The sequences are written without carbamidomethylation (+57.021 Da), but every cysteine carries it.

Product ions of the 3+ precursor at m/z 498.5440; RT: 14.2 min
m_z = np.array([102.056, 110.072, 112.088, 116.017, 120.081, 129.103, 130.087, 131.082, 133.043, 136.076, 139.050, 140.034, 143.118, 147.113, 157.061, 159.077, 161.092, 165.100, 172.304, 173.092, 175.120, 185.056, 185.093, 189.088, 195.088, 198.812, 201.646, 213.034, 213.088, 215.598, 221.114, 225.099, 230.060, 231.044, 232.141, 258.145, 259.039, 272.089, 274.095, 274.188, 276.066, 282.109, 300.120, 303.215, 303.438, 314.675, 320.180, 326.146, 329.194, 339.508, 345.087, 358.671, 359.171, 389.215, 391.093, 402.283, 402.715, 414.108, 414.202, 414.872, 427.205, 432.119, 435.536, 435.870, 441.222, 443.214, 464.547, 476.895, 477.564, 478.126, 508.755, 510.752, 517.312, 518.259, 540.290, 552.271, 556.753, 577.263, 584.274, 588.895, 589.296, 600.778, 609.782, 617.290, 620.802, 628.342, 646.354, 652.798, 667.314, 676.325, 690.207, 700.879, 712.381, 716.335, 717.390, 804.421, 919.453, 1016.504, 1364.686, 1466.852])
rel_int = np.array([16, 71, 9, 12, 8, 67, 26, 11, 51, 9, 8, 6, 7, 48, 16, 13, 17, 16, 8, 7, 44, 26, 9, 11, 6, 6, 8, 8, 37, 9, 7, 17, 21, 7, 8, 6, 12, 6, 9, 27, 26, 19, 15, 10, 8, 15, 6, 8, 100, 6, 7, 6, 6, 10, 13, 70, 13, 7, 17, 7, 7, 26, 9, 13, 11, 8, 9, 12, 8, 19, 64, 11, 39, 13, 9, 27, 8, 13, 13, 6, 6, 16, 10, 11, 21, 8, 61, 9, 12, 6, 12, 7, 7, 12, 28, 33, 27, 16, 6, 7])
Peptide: CDS[Formyl]SPDSAEDVRK (prob. 0.85) or none of these (prob. 0.15)
Mods: formylation on S3
Calculated mass: 1492.6100 Da
Precursor error: +0.1 ppm
Share of listed intensity explained: 45%
Marked peaks: 102.056 [imm. E], 112.088 [imm. R-17], 129.103 [y1-18], 130.087 [y1-17], 133.043 [a1], 147.113 [y1], 201.646 [y3^2], 276.066 [b2], 282.109 [S[Formyl]SP-18 internal], 300.120 [S[Formyl]SP internal], 303.215 [y2], 314.675 [y5-18^2], 391.093 [b3], 402.283 [y3], 402.715 [y7^2], 478.126 [b4], 508.755 [y9^2], 517.312 [y4], 552.271 [y10^2], 600.778 [y11-18^2], 609.782 [y11^2], 628.342 [y5-18], 646.354 [y5], 690.207 [b6], 717.390 [y6], 804.421 [y7], 919.453 [y8], 1016.504 [y9]

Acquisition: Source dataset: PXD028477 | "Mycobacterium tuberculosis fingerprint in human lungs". Species listed for the study: Homo sapiens and Mycobacterium tuberculosis H37Rv. Recorded for this sample: material: exhaled breath condensate; extract: total protein, trypsin digest. The proteins had been digested by trypsin. MS/MS acquired on Q Exactive HF-X.